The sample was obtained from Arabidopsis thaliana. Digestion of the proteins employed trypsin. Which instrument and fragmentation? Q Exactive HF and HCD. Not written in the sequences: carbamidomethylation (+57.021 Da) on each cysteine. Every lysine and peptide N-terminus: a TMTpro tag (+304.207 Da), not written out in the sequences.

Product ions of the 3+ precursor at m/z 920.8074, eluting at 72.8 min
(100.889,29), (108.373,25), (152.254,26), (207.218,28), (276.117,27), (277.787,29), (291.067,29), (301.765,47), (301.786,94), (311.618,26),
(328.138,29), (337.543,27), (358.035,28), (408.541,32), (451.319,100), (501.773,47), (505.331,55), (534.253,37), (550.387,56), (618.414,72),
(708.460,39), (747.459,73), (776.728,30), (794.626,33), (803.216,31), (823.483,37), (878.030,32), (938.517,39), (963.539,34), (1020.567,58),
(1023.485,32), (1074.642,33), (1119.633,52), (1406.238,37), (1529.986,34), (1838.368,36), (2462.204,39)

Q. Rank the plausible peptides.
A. SIIEESGVEAIDM[Oxidation]QDDGTVK
P(correct): 0.99

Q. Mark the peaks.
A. y1 451.319, b2 505.331, y2 550.387, b3 618.414, y4 708.460, b4 747.459, y5 823.483, y6 938.517, b6 963.539, b7 1020.567, b8 1119.633

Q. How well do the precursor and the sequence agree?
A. Theoretical m/z = 920.8083, thus error = -1.0 ppm.

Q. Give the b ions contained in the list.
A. b2, b3, b4, b6, b7 and b8.